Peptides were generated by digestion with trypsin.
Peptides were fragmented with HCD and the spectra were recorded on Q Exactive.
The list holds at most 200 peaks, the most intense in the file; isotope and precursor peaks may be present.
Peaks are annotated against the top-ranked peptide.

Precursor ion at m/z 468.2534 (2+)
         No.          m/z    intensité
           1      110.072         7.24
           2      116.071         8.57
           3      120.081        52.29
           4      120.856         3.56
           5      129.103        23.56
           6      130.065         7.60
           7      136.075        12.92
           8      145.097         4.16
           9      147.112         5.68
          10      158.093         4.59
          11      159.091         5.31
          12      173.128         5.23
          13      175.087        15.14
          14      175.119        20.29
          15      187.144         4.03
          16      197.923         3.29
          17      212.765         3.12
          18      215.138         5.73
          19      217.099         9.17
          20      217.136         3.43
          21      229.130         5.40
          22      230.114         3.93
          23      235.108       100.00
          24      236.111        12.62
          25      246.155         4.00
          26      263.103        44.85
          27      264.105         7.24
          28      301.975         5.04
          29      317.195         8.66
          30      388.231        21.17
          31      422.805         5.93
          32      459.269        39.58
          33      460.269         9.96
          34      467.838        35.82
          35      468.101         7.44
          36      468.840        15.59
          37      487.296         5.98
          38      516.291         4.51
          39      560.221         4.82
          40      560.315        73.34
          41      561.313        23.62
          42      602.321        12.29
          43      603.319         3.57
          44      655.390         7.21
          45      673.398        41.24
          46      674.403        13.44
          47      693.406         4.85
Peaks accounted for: 175.119 y(1) +R; 246.155 y(2) +A; 317.195 y(3) +A; 388.231 y(4) +A; 459.269 y(5) +A; 560.315 y(6) +T; 673.398 y(7) +L; 263.103 b(2) +DF; 158.093 y(1)-NH3; 229.130 y(2)-NH3; 655.390 y(7)-H2O; 235.108 a(2); 187.144 int(LT-CO); 215.138 int(LT); 120.081 F immonium; 236.111 a(2) isotope; 264.105 b(2) isotope; 460.269 y(5) isotope; 674.403 y(7) isotope
Sequence: DFLTAAAAR
Certainty: very high
Modified residues: none
Molecular formula: C41H66N12O13
Monoisotopic mass: 934.4872 Da
Precursor error: +5.4 ppm
Cleavages seen: 7 of 8
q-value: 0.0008